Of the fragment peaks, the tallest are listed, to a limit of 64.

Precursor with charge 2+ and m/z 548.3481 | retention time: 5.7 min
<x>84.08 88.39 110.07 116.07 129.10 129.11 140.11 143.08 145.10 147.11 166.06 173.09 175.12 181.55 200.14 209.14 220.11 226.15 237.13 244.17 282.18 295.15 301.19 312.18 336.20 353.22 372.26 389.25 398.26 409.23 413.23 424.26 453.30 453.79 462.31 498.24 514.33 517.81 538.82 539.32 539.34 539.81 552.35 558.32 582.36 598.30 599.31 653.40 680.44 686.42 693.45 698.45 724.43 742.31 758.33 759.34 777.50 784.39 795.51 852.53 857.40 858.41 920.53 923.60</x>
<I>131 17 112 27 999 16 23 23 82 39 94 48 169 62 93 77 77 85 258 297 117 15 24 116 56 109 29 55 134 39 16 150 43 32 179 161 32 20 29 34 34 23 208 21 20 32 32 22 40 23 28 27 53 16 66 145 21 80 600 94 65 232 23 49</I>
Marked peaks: 84.08 (immonium K-NH3), 129.10 (y1-H2O), 145.10 (a2), 147.11 (y1), 173.09 (b2), 226.15 (y2-H2O), 244.17 (y2), 301.19 (b3), 353.22 (int(PK(+56.03)A)), 372.26 (y3), 398.26 (y7(2+)), 424.26 (int(PK(+56.03)AA)), 453.79 (y8-NH3(2+)), 462.31 (y8(2+)), 514.33 (y5), 552.35 (int(PK(+56.03)AAK)), 582.36 (b5), 653.40 (b6), 698.45 (y6), 724.43 (b7), 795.51 (y7), 852.53 (b8), 923.60 (y8)
Proposed sequence: TAKPK(+56.03)AAKPK
Estimated confidence: highly likely, 90%
Other possibilities: none close
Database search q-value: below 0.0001
Source protein: Histone H1.4 (H1-4, P10412)
Species: Homo sapiens
Residues whose order the peaks leave open: T1-A2

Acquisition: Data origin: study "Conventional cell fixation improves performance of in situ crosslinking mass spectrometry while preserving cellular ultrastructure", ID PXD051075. Species in the dataset: Escherichia coli and Homo sapiens. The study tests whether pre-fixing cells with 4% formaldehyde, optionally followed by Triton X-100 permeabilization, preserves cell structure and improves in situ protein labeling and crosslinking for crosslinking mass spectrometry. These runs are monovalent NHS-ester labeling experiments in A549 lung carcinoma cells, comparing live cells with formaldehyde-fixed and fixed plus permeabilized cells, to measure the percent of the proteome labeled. Sample details: strain: A549; material: cells; treatment: no fixation; dose: 1 mM labeling reagent; time: 30 min labeling; medium: Ham's F-12K with 10% FBS. Digestion: trypsin. The spectra come from Orbitrap Eclipse, and fragmentation was by HCD.